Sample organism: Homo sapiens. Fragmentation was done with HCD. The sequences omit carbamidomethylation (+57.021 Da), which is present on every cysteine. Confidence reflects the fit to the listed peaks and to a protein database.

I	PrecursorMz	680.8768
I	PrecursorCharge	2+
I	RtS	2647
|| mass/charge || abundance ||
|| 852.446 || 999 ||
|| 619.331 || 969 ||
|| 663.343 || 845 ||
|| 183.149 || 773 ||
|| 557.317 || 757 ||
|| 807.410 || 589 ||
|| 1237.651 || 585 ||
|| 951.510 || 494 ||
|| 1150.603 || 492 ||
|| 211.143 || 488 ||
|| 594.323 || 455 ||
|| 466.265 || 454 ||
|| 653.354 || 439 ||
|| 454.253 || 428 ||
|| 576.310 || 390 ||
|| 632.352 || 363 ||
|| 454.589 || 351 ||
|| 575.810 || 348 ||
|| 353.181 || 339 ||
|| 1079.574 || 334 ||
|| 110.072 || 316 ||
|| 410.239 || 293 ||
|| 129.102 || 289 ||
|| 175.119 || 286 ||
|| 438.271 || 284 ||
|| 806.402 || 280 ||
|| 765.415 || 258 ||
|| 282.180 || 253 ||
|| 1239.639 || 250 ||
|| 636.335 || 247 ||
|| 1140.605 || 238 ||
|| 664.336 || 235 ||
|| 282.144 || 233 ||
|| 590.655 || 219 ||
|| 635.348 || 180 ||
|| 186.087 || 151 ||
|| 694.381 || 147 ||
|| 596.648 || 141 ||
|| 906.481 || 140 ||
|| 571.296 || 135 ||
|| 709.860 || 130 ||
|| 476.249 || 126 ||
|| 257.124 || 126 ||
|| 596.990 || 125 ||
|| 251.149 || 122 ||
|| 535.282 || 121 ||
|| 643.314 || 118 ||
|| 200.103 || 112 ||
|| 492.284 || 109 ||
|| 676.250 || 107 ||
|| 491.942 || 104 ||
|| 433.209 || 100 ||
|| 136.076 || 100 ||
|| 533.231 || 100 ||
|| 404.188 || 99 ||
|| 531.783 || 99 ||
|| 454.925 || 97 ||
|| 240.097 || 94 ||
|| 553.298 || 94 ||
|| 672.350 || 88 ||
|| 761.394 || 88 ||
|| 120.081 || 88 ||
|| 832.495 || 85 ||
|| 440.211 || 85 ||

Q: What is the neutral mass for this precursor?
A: 1359.739 Da, found by subtracting 1.00728 from the m/z and multiplying the difference by 2.

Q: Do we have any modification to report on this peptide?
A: Nope.

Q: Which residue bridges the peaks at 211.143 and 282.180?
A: Subtraction gives 71.037, which matches the residue mass of alanine (A) (71.037).

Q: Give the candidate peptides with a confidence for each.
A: PLAQVSAHPWVR
Match probability: 99%

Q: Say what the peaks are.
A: 852.446 -> y7 | 183.149 -> a2 | 557.317 -> y4 | 951.510 -> y8 | 1150.603 -> y10 | 211.143 -> b2 | 576.310 -> y10^2 13C | 632.352 -> y11^2 | 575.810 -> y10^2 | 1079.574 -> y9 | 110.072 -> immonium H | 410.239 -> b4 | 175.119 -> y1 | 765.415 -> y6 | 282.180 -> b3 | 694.381 -> y5 | 535.282 -> b10-18^2 | 492.284 -> b5-17 | 531.783 -> y9-17^2

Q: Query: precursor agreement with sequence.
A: Expected m/z 680.8779; deviation -1.5 ppm.

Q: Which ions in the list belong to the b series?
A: b2, b3 and b4.